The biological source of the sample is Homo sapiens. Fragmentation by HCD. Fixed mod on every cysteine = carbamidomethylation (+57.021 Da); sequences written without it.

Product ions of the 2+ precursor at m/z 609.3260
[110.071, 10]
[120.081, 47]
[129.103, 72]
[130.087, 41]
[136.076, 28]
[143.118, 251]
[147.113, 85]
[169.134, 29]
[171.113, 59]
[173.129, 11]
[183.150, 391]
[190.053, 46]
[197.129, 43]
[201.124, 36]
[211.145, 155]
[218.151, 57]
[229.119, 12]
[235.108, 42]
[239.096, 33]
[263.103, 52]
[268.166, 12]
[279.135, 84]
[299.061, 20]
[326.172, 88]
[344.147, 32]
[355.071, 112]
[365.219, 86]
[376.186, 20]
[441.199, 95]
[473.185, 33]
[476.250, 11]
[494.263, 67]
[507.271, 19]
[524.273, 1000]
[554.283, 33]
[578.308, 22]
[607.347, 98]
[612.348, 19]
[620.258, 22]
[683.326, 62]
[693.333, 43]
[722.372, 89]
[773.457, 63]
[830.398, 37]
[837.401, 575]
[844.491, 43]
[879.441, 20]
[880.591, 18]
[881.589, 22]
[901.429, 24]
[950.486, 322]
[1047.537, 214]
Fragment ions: 120.081 [Imm-F]; 129.103 [y1-18]; 130.087 [y1-17]; 143.118 [a2]; 147.113 [y1]; 171.113 [b2]; 183.150 [int IP-28]; 201.124 [y2-17]; 211.145 [int IP]; 218.151 [y2]; 229.119 [int LD]; 268.166 [b3]; 326.172 [int PLD]; 344.147 [int LDD]; 365.219 [y3]; 441.199 [int PLDD]; 476.250 [y4-18]; 494.263 [y4]; 524.273 [y9^2]; 554.283 [int PLDDI]; 607.347 [y5]; 683.326 [int PLDDIE]; 722.372 [y6]; 837.401 [y7]; 950.486 [y8]; 1047.537 [y9]
Sequences that fit:
#1 GIPLDDIEFAK (99%)
Molecular formula: C56H88N12O18 | Calculated mass: 1216.6340 Da | From protein: Ubiquitin carboxyl-terminal hydrolase 47 (USP47, Q96K76) | Taxon: Homo sapiens | Observed mass: 1216.637 Da